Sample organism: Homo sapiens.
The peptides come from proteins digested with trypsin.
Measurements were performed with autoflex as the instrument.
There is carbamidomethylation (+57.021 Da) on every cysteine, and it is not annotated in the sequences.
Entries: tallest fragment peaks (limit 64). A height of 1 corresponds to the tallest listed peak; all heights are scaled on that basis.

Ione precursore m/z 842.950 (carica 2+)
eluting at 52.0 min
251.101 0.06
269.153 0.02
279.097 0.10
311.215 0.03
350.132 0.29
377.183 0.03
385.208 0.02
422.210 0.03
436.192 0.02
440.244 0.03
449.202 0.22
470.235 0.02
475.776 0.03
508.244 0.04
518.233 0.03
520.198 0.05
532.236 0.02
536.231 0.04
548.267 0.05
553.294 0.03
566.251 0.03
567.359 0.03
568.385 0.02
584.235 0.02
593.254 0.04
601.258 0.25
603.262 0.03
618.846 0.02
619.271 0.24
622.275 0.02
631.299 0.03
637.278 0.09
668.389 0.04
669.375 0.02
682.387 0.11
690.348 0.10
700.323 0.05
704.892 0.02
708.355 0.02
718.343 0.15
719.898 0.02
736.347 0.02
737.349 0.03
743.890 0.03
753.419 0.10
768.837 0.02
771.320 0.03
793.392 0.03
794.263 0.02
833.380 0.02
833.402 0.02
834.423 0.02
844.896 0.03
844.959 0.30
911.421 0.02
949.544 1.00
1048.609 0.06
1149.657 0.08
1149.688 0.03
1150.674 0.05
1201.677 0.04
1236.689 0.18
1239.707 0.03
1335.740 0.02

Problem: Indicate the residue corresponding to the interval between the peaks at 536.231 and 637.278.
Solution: With a residue mass of 101.048, threonine (T) matches the gap of 101.047.

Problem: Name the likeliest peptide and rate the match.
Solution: DYAVSTVPVADGLHLK (confidence 99%)

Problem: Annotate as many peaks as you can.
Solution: y5 = 567.359, y6 = 682.387, y7 = 753.419, y9 = 949.544, y10 = 1048.609, y11 = 1149.657, y12 = 1236.689, y12++ = 618.846, y13 = 1335.740, y13++ = 668.389, b2 = 279.097, b3 = 350.132, b4 = 449.202, b5 = 536.231, b6 = 637.278, b7 = 736.347, b8 = 833.402, b6-H2O = 619.271, b7-H2O = 718.343, a2 = 251.101, a7 = 708.355, precursor-NH3++ = 834.423, internal STVP = 385.208, internal PVADGL = 553.294

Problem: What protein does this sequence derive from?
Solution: N(G),N(G)-dimethylarginine dimethylaminohydrolase 1 (DDAH1, O94760), residues 160 to 175.

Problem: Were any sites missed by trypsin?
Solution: No site was missed.

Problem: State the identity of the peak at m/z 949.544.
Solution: Peak at m/z 949.544, assigned y9: the last 9 residues (PVADGLHLK), charge 1+.

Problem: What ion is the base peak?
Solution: m/z 949.544 represents y9, namely the last 9 residues (PVADGLHLK), charge 1+.